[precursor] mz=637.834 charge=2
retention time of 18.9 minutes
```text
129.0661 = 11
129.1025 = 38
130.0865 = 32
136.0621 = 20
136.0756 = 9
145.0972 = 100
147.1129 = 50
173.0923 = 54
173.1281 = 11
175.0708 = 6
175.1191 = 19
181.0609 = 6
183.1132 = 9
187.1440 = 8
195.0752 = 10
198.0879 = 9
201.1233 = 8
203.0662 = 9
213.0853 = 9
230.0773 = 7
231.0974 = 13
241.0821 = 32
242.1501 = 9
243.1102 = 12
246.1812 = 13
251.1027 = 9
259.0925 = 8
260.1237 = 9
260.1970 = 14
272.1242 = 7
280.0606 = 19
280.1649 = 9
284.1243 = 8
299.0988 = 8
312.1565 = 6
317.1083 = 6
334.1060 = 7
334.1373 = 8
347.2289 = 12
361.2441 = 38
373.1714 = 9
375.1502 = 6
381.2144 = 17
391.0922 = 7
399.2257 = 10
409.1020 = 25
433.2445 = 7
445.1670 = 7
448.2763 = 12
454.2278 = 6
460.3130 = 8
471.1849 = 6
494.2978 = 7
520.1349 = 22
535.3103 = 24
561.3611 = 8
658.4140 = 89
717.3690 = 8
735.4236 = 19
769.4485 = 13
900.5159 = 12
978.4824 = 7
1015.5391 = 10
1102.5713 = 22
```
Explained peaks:
145.0972 a2
658.4140 y6
173.0923 b2
147.1129 y1
361.2441 y3
129.1025 y1-H2O
130.0865 y1-NH3
1102.5713 y10
260.1970 y2
769.4485 y7-NH3
243.1102 internal-NQ
900.5159 y8
173.1281 internal-TV-CO
399.2257 internal-PTVT
1015.5391 y9
203.0662 internal-SD
260.1237 b3
183.1132 internal-TV-H2O
201.1233 internal-TV
460.3130 y4
561.3611 y5
299.0988 internal-SDN-H2O
445.1670 internal-SDNQ
230.0773 internal-DN
317.1083 internal-SDN
375.1502 b4
175.0708 internal-SD-CO
471.1849 b5-H2O
Match: TASDNQPTVTIK (99%)
PTMs: none; Calculated mass: 1273.6514 Da; Intensity explained: 58%; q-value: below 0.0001; From protein: Endoplasmic reticulum chaperone BiP (Hspa5, P20029); Protein positions: 454-465; Precursor neutral mass: 1273.653 Da; Specificity: one end was not made by the enzyme; Stretches of unproven order: T1-A2, N5-Q6

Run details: The sample was sourced from Mus musculus. Conditions of this sample: material: kidney mitochondrial membranes; genotype: wild type; health: healthy; time: age 4-5 weeks. Peptides were produced with trypsin as the protease. The spectra come from Q Exactive HF, and fragmentation was by HCD.